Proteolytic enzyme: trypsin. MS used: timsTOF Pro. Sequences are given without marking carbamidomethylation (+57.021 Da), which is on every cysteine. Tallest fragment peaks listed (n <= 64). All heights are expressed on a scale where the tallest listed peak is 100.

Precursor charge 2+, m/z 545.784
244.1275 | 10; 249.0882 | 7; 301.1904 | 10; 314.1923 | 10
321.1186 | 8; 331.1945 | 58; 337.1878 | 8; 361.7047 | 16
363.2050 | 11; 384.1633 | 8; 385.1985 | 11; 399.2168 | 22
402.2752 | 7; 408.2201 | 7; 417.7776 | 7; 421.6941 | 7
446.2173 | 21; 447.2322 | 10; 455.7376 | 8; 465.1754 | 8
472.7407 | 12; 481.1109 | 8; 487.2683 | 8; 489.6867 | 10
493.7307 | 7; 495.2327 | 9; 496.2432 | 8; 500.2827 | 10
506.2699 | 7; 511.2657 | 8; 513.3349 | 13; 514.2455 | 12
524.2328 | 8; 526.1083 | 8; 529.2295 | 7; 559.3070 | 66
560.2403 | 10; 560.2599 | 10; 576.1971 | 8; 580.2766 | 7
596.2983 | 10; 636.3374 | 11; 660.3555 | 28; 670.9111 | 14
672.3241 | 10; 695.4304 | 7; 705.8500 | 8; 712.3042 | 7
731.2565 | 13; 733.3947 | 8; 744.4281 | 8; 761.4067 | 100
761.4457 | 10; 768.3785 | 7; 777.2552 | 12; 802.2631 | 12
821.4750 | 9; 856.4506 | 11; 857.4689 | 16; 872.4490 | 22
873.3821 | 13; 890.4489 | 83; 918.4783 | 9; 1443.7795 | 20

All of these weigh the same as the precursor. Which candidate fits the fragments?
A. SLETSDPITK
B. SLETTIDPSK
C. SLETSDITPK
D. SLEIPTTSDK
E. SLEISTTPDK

SLETTIDPSK, listed as B.

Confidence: firm, 99%
Matched peaks: 331.1945 is y3+; 446.2173 is y4+; 514.2455 is b5-H2O+; 559.3070 is y5+; 660.3555 is y6+; 761.4067 is y7+; 872.4490 is y8-H2O+; 890.4489 is y8+